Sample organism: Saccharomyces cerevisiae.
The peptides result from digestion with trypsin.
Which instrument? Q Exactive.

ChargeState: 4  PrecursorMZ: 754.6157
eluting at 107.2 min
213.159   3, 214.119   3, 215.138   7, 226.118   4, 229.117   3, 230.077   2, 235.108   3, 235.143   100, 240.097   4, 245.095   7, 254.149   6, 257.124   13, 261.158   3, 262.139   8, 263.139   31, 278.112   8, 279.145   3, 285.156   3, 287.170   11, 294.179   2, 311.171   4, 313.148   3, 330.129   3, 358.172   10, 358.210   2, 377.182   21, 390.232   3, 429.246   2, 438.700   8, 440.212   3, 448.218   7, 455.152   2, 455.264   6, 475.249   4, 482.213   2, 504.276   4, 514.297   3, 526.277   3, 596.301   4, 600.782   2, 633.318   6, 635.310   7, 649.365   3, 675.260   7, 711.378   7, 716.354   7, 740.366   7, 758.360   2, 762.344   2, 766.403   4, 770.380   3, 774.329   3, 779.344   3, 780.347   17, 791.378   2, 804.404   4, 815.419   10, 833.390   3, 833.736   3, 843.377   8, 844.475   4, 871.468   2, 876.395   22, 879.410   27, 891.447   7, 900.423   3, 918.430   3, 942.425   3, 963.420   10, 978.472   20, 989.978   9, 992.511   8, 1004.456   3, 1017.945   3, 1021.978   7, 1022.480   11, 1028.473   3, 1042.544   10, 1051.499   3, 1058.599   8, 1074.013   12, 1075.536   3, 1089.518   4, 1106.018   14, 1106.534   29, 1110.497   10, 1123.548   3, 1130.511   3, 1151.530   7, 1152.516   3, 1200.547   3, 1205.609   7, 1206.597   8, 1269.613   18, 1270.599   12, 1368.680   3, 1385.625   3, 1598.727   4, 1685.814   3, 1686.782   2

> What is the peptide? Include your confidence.
#1 YVNAATGKPAPM[Oxidation]ISDDVYNIVM[Oxidation]ENKDK	secure

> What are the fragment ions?
213.16 -> int IV; 214.12 -> int VN; 235.14 -> a2; 245.10 -> int PM[Oxidation]; 257.12 -> int NAA; 262.14 -> y2; 263.14 -> b2; 278.11 -> int YN; 285.16 -> int VNA; 330.13 -> int DDV; 358.17 -> int NKD; 358.21 -> int ATGK; 377.18 -> b3; 390.23 -> y3; 440.21 -> y7++; 448.22 -> b4; 504.28 -> y4; 600.78 -> b12-NH3++; 633.32 -> y5; 635.31 -> y10++; 675.26 -> int PM[Oxidation]ISDD; 716.35 -> y6-CH4SO; 758.36 -> b15-NH3++; 762.34 -> y6-H2O; 780.35 -> y6; 815.42 -> y7-CH4SO; 843.38 -> y14++; 879.41 -> y7; 918.43 -> y25+++; 989.98 -> y17-CH4SO++; 992.51 -> y8; 1021.98 -> y17++; 1022.48 -> y17++ M+1; 1042.54 -> y9-CH4SO; 1074.01 -> y19-CH4SO++; 1089.52 -> y9-NH3; 1106.02 -> y19++; 1106.53 -> y9; 1205.61 -> y10-CH4SO; 1269.61 -> y10; 1368.68 -> y11; 1598.73 -> y13
Likely also present: TKGDEGTLDSFFSPSEEEASK (3+, m/z 754.34): 287.17 -> b3; 779.34 -> y7; 876.40 -> y8; 963.42 -> y9; 1004.46 -> b10; 1110.50 -> y10; 1385.63 -> b13